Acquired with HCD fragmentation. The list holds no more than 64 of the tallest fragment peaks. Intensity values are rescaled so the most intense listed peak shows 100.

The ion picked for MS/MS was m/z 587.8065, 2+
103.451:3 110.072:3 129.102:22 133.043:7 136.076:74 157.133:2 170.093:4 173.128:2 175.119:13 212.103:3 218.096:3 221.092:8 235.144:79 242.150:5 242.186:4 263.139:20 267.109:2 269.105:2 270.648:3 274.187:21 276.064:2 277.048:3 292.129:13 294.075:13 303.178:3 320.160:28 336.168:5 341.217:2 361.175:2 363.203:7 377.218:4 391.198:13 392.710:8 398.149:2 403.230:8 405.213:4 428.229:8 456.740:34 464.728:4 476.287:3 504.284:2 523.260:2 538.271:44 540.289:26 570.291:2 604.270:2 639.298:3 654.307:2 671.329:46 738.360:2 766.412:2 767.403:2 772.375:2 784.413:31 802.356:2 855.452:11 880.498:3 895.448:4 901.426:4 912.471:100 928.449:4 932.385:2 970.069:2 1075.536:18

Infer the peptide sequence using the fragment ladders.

Precursor m/z 587.8065, charge 2+, neutral mass 1173.598 Da.

We read the y series from the C-terminus, starting from water plus a proton (19.018):
y1 175.119: +156.101 = R
y2 274.187: +99.068 = V
y3 403.230: +129.043 = E
y4 540.289: +137.059 = H
y5 671.329: +131.040 = M
y6 784.413: +113.084 = L/I
y7 855.452: +71.039 = A
y8 912.471: +57.019 = G
y9 1075.536: +163.065 = Y
Last y ion to whole peptide (MH+): 99.07 = V

b series, N-terminal residue first, counted from a proton (1.007):
b2 263.139: +262.132 = a gap, perhaps V + Y
b3 320.160: +57.021 = G
b4 391.198: +71.038 = A
b5 504.284: +113.086 = L/I
b7 772.375: +268.091 = a gap, perhaps H + M
b8 901.426: +129.051 = E
What remains between the final b ion and the whole peptide (MH+, less water)? 255.17 = a gap, perhaps R + V

The match is VYGAIMHEVR (calculated mass 1173.596 Da). These steps cannot tell L from I.

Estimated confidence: very strong, 99%
Fragment matches: 110.072 -> imm(H), 136.076 -> imm(Y), 175.119 -> y1, 221.092 -> internal YG, 235.144 -> a2, 242.150 -> internal GAI, 263.139 -> b2, 267.109 -> internal HE, 269.105 -> internal MH, 274.187 -> y2, 292.129 -> internal YGA, 320.160 -> b3, 336.168 -> y5^2, 363.203 -> a4, 391.198 -> b4, 392.710 -> y6^2, 398.149 -> internal MHE, 403.230 -> y3, 405.213 -> internal YGAI, 428.229 -> y7^2, 456.740 -> y8^2, 476.287 -> a5, 504.284 -> b5, 523.260 -> y4-17, 538.271 -> y9^2, 540.289 -> y4, 654.307 -> y5-17, 671.329 -> y5, 772.375 -> b7, 784.413 -> y6, 855.452 -> y7, 895.448 -> y8-17, 901.426 -> b8, 912.471 -> y8, 1075.536 -> y9